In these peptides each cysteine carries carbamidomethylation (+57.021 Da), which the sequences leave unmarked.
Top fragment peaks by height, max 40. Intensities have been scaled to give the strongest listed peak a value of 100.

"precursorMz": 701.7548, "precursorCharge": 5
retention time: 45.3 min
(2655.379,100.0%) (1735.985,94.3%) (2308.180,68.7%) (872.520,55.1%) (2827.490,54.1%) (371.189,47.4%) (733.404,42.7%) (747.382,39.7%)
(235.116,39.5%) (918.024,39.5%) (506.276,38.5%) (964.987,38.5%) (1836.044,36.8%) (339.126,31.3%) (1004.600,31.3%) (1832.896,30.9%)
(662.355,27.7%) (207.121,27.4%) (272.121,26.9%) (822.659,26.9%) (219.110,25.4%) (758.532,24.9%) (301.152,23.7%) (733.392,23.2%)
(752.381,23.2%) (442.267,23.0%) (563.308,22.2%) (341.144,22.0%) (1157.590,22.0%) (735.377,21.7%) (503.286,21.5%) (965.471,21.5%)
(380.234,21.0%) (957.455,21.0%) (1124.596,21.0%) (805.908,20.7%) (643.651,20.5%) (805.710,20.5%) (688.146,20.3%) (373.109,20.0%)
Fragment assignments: y8 (872.520), y10 (1124.596), y18++ (964.987), y18+++ (643.651), y22 (2308.180), y25 (2655.379), b2 (219.110), y15-NH3++ (805.908)
Sequence: AFAETCGLPHLPGPKPFGGEVMSHDALESALLR - toss-up
Precursor neutral mass: 3503.738 Da
Likely interfering peptide: AAEVVEILAAHGVIAGVPFSR/3 at m/z 702.73, with b4 (371.189), y4 (506.276), y7 (733.404), y17 (1735.985)

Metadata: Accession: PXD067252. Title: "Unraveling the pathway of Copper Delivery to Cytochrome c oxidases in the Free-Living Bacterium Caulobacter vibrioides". Source organism: Caulobacter vibrioides NA1000. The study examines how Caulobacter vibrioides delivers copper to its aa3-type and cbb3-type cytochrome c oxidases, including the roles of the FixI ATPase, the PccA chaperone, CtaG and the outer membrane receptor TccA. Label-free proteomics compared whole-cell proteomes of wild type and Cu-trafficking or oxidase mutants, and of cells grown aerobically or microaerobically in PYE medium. Peptides were produced with trypsin as the protease. Acquisition was done on timsTOF Pro.